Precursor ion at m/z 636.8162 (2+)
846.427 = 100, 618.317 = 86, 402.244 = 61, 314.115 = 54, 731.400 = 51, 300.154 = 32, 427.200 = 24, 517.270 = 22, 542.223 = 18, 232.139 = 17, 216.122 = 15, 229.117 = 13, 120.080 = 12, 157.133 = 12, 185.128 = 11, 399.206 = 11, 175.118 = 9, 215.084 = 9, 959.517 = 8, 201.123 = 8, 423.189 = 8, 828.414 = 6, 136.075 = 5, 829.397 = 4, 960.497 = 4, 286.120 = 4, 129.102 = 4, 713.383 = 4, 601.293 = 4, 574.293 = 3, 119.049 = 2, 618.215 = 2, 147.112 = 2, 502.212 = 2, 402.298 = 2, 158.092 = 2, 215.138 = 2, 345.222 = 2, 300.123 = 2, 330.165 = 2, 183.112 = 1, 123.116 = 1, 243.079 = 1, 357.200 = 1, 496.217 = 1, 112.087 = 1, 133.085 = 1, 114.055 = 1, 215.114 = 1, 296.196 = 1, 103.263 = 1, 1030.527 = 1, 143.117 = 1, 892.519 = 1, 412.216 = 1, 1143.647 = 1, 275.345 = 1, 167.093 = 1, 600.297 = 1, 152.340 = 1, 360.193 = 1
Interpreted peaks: [(112.09, "imm R-NH3"), (157.13, "int(AL-CO)"), (158.09, "y1-NH3"), (175.12, "y1"), (185.13, "int(AL)"), (201.12, "int(LD-CO)"), (215.08, "a2"), (215.11, "y2-NH3"), (215.14, "int(IT)"), (229.12, "int(LD)"), (232.14, "y2"), (243.08, "b2"), (286.12, "a3"), (300.15, "int(ALD)"), (314.12, "b3"), (330.17, "int(DIT)"), (345.22, "y3"), (357.20, "y7-H2O(2+)"), (399.21, "a4"), (402.24, "y4"), (427.20, "b4"), (517.27, "y5"), (542.22, "b5"), (601.29, "y6-NH3"), (618.32, "y6"), (731.40, "y7"), (828.41, "y8-H2O"), (829.40, "y8-NH3"), (846.43, "y8"), (959.52, "y9")]
Likeliest peptide: C[Pyro-carbamidomethyl]VALDITDGLGR
Reliability: 75%

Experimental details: Species in the dataset: Dictyostelium discoideum and Salmonella enterica subsp. enterica serovar Typhimurium str. 14028S. Proteolytic enzyme: trypsin. How were the spectra acquired? On Q Exactive, using HCD.